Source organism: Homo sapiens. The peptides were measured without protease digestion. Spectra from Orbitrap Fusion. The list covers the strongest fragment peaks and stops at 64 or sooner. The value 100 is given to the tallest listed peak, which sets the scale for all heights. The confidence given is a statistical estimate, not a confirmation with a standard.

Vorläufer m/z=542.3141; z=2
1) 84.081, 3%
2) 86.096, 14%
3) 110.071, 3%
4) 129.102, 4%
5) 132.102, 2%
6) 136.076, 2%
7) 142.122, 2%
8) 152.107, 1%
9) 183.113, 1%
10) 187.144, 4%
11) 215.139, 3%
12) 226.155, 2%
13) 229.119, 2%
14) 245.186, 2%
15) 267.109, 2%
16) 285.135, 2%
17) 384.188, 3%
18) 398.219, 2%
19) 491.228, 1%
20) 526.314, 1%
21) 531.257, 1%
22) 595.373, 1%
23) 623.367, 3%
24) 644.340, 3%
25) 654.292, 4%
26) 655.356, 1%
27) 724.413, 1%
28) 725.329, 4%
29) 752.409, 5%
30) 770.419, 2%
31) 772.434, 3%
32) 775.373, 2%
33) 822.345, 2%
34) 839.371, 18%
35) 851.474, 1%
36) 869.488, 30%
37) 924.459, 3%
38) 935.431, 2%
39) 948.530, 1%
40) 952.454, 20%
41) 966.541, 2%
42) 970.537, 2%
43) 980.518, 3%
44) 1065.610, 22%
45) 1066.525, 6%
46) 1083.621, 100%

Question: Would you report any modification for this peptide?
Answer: None.

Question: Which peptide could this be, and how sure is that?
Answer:
* LTPKLFHEV (confident)

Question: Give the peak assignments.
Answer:
84.08	K-NH3 immonium
86.10	L/I immonium
110.07	H immonium
187.14	a2
215.14	b2
229.12	y2-H2O
384.19	y3
398.22	internal LFH
526.31	internal KLFH
531.26	y4
623.37	internal PKLFH
644.34	y5
752.41	internal PKLFHE
772.43	y6
851.47	y7-H2O
869.49	y7
948.53	b8-H2O
966.54	b8
970.54	y8
1083.62	parent
Probably co-isolated: KM[Oxidation]SQYANLL/2 at m/z 542.28, with y1 132.10, y2 245.19, b4 491.23, b5 654.29, b6 725.33, b7 839.37, b8 952.45